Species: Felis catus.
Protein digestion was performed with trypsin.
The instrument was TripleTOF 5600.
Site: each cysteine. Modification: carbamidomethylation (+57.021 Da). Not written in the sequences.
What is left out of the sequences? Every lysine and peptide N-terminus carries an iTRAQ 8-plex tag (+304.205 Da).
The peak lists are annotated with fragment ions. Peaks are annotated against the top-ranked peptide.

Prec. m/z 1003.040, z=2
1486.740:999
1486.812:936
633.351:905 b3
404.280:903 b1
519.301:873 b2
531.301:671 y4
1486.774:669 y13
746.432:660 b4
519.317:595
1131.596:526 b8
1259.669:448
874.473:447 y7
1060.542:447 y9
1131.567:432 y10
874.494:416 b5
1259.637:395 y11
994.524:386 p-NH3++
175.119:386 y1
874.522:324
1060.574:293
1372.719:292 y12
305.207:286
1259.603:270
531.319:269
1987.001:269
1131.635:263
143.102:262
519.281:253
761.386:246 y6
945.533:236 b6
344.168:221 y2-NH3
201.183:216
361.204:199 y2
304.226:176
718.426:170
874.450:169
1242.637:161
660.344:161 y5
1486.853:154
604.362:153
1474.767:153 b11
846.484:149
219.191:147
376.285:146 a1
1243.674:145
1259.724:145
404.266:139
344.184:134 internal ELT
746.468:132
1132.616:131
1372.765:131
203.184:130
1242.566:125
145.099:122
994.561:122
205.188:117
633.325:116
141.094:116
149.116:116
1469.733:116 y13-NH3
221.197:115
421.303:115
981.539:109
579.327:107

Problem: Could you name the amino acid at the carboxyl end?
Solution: Arginine, i.e. R.

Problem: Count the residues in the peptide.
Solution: Residue count: 15.

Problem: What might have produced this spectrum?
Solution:
- VDNIQAGELTEGIWR (high)

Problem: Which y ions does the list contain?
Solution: y1, y2, y4, y5, y6, y7, y9, y10, y11, y12 and y13.

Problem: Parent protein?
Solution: FACT complex subunit SSRP1 (TNKS1BP1, A0ABI7YJM3), residues 83 to 97.